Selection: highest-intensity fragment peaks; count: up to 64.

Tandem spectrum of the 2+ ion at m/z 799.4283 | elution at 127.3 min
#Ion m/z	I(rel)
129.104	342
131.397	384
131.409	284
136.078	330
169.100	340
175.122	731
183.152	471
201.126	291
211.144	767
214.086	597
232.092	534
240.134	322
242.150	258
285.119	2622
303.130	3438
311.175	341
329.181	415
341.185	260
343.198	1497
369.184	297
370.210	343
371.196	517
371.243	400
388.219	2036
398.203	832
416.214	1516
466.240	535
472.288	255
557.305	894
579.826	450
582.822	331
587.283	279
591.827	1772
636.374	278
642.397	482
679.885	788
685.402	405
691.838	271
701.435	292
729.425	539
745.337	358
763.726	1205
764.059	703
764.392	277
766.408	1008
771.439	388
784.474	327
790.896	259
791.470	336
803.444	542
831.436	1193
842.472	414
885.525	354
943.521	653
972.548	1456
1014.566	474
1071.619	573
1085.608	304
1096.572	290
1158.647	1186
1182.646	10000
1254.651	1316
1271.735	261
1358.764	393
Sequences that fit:
1) SGSAIPAATAEGLTPVR (prob. 99%)
Modifications: none; Formula: C68H116N20O24; Monoisotopic mass: 1596.8471 Da; Bond coverage: 12 of 16; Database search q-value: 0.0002; Observed mass: 1596.842 Da; Order taken from the database: S1-S3, G12-L13, P15-V16
Fragment annotation: y12 (1182.646) | b4 (303.130) | b4-H2O (285.119) | a5 (388.219) | y12++ (591.827) | b5 (416.214) | b5-H2O (398.203) | internal IP (211.144) | y1 (175.122) | y9 (943.521) | b3-H2O (214.086) | b3 (232.092) | y6 (642.397) | y10 (1014.566) | internal GSAI (329.181) | y8 (842.472) | y3 (371.243) | y7 (771.439) | y12-H2O++ (582.822) | internal PAA (240.134) | y11 (1085.608) | y4 (472.288)

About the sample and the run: Digestion enzyme: trypsin. Spectra were acquired by HCD fragmentation; the instrument was Q Exactive.